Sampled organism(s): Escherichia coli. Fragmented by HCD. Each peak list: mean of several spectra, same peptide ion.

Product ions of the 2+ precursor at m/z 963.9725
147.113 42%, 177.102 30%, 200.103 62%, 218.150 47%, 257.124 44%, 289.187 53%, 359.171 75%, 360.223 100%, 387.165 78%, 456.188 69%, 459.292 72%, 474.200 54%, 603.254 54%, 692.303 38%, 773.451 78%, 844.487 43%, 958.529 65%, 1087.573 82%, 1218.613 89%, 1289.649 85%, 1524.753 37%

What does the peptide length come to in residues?
It has 20 residues.

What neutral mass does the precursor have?
From (m/z − 1.00728) × 2 we get 1925.930 Da.

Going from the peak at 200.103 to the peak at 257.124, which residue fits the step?
Peak-to-peak difference 57.021; matches glycine (G), residue mass 57.021.

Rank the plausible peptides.
QAGFSFAMENAGSAVVAAAK
Match probability: 0.99

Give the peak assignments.
y1+ (147.11), b2+ (200.10), y2+ (218.15), b3+ (257.12), y3+ (289.19), y4+ (360.22), b4-NH3+ (387.17), y5+ (459.29), b5-NH3+ (474.20), b7-NH3+ (692.30), y9+ (773.45), y10+ (844.49), y11+ (958.53), y12+ (1087.57), y13+ (1218.61), y14+ (1289.65)

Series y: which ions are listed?
y1, y2, y3, y4, y5, y9, y10, y11, y12, y13 and y14.

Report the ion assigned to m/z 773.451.
m/z 773.451, ion y9+, the last 9 residues (GSAVVAAAK), charge 1+.

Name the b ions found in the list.
b2 and b3.

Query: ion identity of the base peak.
The ion observed at m/z 360.223 is y4+. It represents the last 4 residues (AAAK), charge 1+.